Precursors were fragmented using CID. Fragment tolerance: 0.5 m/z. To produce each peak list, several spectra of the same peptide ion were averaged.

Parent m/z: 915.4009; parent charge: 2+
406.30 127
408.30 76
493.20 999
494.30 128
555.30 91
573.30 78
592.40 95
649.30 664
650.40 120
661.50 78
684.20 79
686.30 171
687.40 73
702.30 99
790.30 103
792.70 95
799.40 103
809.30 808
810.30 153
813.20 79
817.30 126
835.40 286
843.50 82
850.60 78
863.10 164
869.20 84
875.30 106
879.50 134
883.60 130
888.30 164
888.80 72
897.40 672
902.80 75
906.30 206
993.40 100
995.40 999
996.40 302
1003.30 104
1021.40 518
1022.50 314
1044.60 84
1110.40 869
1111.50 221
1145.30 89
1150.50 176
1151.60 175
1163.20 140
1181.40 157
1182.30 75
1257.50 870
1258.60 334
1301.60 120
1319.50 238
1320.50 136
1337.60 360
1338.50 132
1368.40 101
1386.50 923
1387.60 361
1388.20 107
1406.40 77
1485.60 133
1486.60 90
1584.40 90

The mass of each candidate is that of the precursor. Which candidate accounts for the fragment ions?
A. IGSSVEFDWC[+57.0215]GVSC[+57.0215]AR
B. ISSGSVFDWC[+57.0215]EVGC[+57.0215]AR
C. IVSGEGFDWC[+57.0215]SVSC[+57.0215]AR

Answer: A

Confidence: 99%
Interpreted peaks: 406.30 -> y3 | 493.20 -> y4 | 494.30 -> y4 13C | 555.30 -> b6-H2O | 573.30 -> b6 | 592.40 -> y5 | 649.30 -> y6 | 650.40 -> y6 13C | 702.30 -> b7-H2O | 809.30 -> y7 | 810.30 -> y7 13C | 817.30 -> b8-H2O | 835.40 -> b8 | 906.30 -> parent-H2O^2+ | 995.40 -> y8 | 996.40 -> y8 13C | 1021.40 -> b9 | 1022.50 -> b9 13C | 1110.40 -> y9 | 1111.50 -> y9 13C | 1181.40 -> b10 | 1182.30 -> b10 13C | 1257.50 -> y10 | 1258.60 -> y10 13C | 1319.50 -> b12-H2O | 1320.50 -> b12-H2O 13C | 1337.60 -> b12 | 1338.50 -> b12 13C | 1386.50 -> y11 | 1387.60 -> y11 13C | 1485.60 -> y12 | 1486.60 -> y12 13C